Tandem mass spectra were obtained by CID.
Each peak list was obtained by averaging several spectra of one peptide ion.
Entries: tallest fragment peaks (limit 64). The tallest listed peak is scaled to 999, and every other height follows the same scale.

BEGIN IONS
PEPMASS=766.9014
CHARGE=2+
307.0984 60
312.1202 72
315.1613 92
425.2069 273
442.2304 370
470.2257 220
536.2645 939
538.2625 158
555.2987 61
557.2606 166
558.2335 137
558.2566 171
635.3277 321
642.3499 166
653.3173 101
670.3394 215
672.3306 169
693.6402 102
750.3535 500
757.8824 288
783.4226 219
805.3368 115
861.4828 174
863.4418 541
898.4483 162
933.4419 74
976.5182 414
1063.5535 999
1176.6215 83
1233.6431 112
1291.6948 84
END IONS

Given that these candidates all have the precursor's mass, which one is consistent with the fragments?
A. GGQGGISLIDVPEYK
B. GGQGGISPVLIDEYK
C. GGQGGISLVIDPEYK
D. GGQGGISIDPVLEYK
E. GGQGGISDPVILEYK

A fits best. A count of matched b and y ions gives 13 for A, 6 for B, 9 for C, 8 for D and 7 for E.

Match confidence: 0.99
Fragment annotation:
315.1613,GGIS internal
442.2304,a6
470.2257,b6
536.2645,y4
557.2606,b7
635.3277,y5
642.3499,a8
653.3173,b8-NH3
670.3394,b8
750.3535,y6
757.8824,prec-H2O 2+
783.4226,b9
863.4418,y7
898.4483,b10
976.5182,y8
1063.5535,y9
1176.6215,y10
1233.6431,y11